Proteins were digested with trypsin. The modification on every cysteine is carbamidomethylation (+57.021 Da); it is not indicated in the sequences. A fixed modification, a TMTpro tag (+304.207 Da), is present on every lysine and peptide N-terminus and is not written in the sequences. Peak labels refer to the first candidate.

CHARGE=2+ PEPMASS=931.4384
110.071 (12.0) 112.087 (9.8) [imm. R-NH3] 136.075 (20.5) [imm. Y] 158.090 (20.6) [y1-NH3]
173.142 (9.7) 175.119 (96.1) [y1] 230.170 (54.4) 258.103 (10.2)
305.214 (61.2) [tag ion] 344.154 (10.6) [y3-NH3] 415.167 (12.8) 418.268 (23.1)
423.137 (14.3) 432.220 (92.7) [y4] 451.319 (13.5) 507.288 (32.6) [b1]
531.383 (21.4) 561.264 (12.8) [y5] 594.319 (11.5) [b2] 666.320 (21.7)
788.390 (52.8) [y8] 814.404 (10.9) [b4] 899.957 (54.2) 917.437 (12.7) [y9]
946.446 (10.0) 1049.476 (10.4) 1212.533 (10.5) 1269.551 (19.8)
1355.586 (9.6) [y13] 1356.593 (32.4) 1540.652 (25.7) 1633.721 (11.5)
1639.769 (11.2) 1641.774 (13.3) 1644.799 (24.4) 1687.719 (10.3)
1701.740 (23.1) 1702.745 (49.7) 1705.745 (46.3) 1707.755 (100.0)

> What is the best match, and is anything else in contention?
W[Oxidation]SGYMEGAVEAGER, 90%

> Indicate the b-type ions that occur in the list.
b1, b2 and b4.